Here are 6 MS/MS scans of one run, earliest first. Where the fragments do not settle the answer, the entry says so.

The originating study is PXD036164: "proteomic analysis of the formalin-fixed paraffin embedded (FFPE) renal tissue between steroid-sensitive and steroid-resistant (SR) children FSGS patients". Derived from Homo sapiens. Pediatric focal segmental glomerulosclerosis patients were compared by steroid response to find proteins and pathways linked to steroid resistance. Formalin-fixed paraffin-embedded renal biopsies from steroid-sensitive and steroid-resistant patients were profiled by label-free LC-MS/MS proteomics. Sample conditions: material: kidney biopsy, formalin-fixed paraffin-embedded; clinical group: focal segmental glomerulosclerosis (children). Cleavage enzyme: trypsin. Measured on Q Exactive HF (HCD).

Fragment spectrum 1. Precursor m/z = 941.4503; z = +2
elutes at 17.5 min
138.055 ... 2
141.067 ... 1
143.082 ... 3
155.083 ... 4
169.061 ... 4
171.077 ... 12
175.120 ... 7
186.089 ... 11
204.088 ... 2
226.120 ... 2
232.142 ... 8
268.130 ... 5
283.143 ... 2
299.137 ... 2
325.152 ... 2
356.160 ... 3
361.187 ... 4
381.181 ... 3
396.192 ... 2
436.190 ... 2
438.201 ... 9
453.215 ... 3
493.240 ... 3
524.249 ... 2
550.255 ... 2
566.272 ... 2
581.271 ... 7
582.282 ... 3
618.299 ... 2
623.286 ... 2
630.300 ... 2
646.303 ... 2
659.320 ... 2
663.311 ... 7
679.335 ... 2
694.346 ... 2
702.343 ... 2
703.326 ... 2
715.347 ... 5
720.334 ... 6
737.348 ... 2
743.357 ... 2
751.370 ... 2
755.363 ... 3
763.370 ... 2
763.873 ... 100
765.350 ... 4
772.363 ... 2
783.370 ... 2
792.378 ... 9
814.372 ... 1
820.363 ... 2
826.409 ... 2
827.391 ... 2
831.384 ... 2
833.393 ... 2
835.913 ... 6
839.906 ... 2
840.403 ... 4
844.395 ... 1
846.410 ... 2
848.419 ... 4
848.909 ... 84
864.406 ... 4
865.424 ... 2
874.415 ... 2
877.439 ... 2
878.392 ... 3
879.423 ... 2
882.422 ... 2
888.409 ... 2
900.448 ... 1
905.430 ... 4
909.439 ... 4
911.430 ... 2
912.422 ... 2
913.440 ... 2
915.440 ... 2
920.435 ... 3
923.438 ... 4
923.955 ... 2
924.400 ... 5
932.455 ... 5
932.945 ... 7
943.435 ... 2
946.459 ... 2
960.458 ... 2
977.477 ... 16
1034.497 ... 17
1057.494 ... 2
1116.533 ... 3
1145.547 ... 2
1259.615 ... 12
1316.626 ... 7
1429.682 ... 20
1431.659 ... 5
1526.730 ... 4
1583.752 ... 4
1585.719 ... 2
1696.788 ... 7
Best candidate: GQP(+15.99)GPP(+15.99)GPQGP(+15.99)P(+15.99)GIGYEGR, fair, 75%
Matched peaks: 143.08 = int. P(+15.99)G-CO, 155.08 = int. GP, 169.06 = b2-NH3, 171.08 = int. P(+15.99)G, 175.12 = y1, 186.09 = b2, 226.12 = int. PQ, 232.14 = y2, 268.13 = int. P(+15.99)GP, 283.14 = int. GPQ, 299.14 = b3, 325.15 = int. GPP(+15.99)G, 356.16 = b4, 361.19 = y3, 381.18 = int. P(+15.99)GPP(+15.99), 396.19 = int. QP(+15.99)GP, 436.19 = b5-NH3, 438.20 = int. P(+15.99)GPP(+15.99)G, 453.22 = b5, 493.24 = int. PP(+15.99)GPQ, 524.25 = y4, 581.27 = y5, 623.29 = b7, 630.30 = y12(2+), 694.35 = y6, 715.35 = y14(2+), 720.33 = b8, 751.37 = y7, 755.36 = y15-NH3(2+), 763.87 = y15(2+), 783.37 = y16-H2O(2+), 792.38 = y16(2+), 831.38 = b9-NH3, 839.91 = y17-H2O(2+), 840.40 = y17-NH3(2+), 846.41 = y8-H2O, 848.91 = y17(2+), 864.41 = y8, 905.43 = b10, 932.46 = precursor-H2O(2+), 932.95 = precursor-NH3(2+), 960.46 = y9-NH3, 977.48 = y9, 1034.50 = y10, 1145.55 = y11-NH3, 1259.62 = y12, 1316.63 = y13, 1429.68 = y14, 1526.73 = y15, 1583.75 = y16, 1696.79 = y17

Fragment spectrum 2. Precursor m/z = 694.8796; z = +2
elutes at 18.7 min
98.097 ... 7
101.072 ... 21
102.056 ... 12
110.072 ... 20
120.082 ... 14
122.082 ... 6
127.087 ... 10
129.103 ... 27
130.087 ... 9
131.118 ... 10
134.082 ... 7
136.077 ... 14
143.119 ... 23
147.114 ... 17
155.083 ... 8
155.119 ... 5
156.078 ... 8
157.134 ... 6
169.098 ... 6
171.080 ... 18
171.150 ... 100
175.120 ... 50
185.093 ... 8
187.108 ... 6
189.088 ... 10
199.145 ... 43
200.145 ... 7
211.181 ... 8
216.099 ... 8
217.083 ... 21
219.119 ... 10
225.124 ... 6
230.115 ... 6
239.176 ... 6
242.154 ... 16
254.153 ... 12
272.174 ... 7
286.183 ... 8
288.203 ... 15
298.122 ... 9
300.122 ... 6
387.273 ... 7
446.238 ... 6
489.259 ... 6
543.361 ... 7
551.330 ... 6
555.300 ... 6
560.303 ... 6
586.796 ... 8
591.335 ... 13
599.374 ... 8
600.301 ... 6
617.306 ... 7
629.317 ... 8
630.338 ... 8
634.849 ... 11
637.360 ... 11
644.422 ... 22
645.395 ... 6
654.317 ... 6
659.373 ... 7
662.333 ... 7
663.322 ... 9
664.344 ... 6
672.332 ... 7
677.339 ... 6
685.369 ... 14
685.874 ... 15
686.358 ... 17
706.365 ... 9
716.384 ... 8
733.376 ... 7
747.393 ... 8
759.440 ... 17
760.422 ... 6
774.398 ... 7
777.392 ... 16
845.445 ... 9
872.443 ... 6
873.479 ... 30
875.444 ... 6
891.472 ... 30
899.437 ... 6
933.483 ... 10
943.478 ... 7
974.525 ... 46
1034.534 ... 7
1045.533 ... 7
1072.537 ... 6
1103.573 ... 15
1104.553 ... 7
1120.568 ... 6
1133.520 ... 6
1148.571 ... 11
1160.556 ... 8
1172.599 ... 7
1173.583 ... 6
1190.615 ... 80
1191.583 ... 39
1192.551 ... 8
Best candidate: VVSETNDTK(+27.99)VLR, good, 90%
Calculated monoisotopic mass: 1387.7307 Da
Precursor mass error: +10.0 ppm
Residues whose order the peaks leave open: none
Matched peaks: 102.06 = Imm-E, 171.15 = a2, 175.12 = y1, 199.15 = b2, 286.18 = b3, 288.20 = y2, 387.27 = y3, 543.36 = y4, 586.80 = y10-H2O(2+), 644.42 = y5, 685.87 = precursor-H2O(2+), 686.36 = precursor-NH3(2+), 759.44 = y6, 873.48 = y7, 974.53 = y8, 1103.57 = y9, 1172.60 = y10-H2O, 1173.58 = y10-NH3, 1190.62 = y10

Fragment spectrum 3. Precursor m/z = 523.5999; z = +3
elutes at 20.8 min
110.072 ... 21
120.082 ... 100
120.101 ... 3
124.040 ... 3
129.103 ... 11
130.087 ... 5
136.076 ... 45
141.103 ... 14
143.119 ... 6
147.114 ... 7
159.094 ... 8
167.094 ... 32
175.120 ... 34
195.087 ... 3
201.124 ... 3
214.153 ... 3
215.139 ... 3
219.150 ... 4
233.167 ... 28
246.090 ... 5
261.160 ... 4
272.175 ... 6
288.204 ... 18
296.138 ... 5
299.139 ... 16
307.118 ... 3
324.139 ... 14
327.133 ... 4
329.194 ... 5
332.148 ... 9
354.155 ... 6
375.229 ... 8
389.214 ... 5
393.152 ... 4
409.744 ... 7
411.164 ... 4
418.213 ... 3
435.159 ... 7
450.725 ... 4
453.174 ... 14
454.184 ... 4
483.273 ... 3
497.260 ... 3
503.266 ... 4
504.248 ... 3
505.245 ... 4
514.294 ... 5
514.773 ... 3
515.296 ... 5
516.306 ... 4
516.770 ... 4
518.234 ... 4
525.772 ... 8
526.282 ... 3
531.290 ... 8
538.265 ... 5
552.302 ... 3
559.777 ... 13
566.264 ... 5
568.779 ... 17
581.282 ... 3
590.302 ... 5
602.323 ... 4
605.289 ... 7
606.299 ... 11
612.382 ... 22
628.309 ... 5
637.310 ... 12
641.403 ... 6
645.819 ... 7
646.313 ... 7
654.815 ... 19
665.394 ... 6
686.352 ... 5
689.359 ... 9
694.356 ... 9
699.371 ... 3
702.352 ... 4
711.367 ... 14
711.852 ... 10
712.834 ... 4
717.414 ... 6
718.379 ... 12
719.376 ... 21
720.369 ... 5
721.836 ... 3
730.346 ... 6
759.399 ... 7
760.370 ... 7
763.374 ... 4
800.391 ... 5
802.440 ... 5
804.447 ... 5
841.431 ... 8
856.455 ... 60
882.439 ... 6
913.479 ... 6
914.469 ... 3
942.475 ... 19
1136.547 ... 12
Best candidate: FLEEH(+57.02)PGGEEVLR, fair, 65%
Matched peaks: 110.07 = Imm-H, 120.08 = Imm-F, 175.12 = y1, 233.17 = a2, 261.16 = b2, 288.20 = y2, 453.17 = int. EEH(+57.02), 516.77 = y9-H2O(2+), 518.23 = b9-H2O(2+), 525.77 = y9(2+), 566.26 = int. LEEH(+57.02), 581.28 = y10-H2O(2+), 654.82 = y11(2+), 702.35 = y12-H2O(2+), 759.40 = y7, 856.46 = y8

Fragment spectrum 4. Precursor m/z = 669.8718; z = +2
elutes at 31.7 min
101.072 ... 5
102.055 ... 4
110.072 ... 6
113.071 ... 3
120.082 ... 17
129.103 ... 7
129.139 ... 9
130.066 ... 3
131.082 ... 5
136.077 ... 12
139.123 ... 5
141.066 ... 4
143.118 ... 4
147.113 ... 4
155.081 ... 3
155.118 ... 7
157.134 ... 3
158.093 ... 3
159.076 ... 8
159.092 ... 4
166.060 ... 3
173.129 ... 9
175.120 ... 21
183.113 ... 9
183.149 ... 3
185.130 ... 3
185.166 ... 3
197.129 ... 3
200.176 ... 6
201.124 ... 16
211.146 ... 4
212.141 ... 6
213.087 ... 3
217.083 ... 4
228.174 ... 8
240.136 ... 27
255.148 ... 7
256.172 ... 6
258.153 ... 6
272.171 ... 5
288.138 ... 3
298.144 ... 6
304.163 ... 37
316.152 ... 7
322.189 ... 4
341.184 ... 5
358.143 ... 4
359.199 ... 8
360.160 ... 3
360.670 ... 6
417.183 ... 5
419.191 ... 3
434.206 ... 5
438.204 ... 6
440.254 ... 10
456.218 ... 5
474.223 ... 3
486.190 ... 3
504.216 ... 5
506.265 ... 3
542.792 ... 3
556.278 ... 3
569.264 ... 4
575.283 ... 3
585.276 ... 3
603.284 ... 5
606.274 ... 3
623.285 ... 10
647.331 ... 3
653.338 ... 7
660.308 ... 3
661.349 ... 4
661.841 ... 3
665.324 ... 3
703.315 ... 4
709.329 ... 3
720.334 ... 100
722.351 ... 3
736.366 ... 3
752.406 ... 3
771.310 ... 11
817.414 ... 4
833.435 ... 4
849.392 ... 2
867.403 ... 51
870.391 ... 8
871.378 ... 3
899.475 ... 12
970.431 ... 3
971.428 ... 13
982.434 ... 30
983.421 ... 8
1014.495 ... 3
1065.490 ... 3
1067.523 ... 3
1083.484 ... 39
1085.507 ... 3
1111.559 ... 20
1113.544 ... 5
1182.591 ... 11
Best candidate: K(+28.03)APDFVFYAPR, fair, 70%; (+28.03)-KAPDFVFYAPR, speculative, 15%
Positional isomers that this scan does not fully resolve.
Matched peaks, taking the likeliest candidate: 120.08 = Imm-F, 129.14 = a1, 136.08 = Imm-Y, 158.09 = y1-NH3, 175.12 = y1, 200.18 = a2, 211.15 = b2-NH3, 228.17 = b2, 255.15 = y2-NH3, 272.17 = y2, 440.25 = b4, 506.27 = y4, 556.28 = y9(2+), 653.34 = y5, 661.35 = precursor-NH3(2+), 752.41 = y6, 899.48 = y7, 1014.50 = y8, 1111.56 = y9, 1182.59 = y10

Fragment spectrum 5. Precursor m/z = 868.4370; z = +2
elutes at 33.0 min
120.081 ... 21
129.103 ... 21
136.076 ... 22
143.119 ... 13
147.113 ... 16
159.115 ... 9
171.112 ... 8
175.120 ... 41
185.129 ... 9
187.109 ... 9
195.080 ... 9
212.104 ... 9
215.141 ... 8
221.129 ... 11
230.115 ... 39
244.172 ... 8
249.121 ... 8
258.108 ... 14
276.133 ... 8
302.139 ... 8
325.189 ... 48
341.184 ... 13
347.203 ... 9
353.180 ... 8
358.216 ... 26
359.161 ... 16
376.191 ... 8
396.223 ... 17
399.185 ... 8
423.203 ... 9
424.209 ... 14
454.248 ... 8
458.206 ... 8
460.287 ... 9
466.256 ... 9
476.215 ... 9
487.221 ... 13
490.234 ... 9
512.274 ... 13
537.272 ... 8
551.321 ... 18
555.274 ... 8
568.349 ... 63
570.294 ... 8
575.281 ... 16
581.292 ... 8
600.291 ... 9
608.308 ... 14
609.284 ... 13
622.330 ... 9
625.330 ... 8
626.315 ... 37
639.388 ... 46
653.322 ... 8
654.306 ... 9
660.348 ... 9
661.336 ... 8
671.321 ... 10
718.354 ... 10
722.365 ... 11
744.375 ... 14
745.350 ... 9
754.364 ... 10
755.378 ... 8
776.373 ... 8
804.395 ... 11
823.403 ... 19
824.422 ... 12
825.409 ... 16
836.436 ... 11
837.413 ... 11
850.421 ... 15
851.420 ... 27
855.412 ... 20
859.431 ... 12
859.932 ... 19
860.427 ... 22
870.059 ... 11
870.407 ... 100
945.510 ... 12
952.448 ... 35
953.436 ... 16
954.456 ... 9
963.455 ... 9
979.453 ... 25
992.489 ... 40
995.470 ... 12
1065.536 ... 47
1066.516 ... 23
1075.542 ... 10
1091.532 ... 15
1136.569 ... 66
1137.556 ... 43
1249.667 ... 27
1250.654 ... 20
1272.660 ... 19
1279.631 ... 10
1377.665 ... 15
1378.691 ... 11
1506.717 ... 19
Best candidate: TQEQLALEM(+31.99)AELTAR, good, 90%
Calculated monoisotopic mass: 1734.8458 Da
Precursor mass error: +7.8 ppm
Residues whose order the peaks leave open: T1-Q2, M9-E11, T13-A14
Matched peaks: 175.12 = y1, 212.10 = b2-H2O, 230.12 = b2, 347.20 = y3, 359.16 = b3, 460.29 = y4, 487.22 = b4, 600.29 = b5, 625.33 = y11(2+), 653.32 = b6-H2O, 654.31 = b6-NH3, 745.35 = y13-NH3(2+), 823.40 = y7, 859.43 = precursor-H2O(2+), 859.93 = precursor-NH3(2+), 860.43 = precursor-NH3(2+) 13C, 952.45 = y8, 1065.54 = y9, 1136.57 = y10, 1249.67 = y11, 1506.72 = y13

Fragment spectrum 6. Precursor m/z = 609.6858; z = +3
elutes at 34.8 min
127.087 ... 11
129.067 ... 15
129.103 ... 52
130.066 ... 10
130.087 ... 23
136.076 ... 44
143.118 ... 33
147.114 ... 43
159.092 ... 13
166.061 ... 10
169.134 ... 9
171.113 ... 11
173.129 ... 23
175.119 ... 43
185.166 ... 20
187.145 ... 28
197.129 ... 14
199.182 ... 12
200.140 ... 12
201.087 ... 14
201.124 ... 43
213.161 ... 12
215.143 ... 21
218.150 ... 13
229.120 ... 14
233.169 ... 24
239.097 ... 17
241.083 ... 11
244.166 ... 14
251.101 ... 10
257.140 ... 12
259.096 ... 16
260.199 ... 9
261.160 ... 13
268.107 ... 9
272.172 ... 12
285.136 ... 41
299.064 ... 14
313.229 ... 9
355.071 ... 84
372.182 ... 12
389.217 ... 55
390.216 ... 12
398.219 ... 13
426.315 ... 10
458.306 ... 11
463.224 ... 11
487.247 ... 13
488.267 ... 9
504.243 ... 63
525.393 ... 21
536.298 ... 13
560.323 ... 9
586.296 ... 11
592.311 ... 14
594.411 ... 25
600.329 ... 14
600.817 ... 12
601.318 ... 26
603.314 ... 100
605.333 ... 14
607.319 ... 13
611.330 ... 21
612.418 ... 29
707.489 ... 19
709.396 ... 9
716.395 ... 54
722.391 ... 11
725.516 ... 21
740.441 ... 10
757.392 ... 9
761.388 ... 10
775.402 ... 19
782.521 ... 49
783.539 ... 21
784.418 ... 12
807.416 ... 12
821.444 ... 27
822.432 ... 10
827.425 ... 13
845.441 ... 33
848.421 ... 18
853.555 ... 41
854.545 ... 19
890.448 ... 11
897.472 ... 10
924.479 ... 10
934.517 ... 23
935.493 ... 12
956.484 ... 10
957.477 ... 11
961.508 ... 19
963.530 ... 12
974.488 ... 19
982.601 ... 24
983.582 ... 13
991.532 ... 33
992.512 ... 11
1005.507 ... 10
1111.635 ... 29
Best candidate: GVK(+28.03)LVSIGAEEIVDGNAK, good, 85%
Calculated monoisotopic mass: 1826.0149 Da
Precursor mass error: +11.3 ppm
Residues whose order the peaks leave open: G1-K3, V5-S6, I7-G8, G15-N16
Matched peaks: 129.10 = a2, 130.09 = y1-NH3, 147.11 = y1, 200.14 = y2-H2O, 201.12 = y2-NH3, 218.15 = y2, 313.23 = b3, 372.18 = y4-NH3, 389.22 = y4, 426.32 = b4, 504.24 = y5, 586.30 = y6-NH3, 594.41 = b6-H2O, 603.31 = y6, 612.42 = b6, 707.49 = b7-H2O, 716.40 = y7, 782.52 = b8, 827.43 = y8-H2O, 845.44 = y8, 853.56 = b9, 956.48 = y9-H2O, 957.48 = y9-NH3, 974.49 = y9, 982.60 = b10, 1111.64 = b11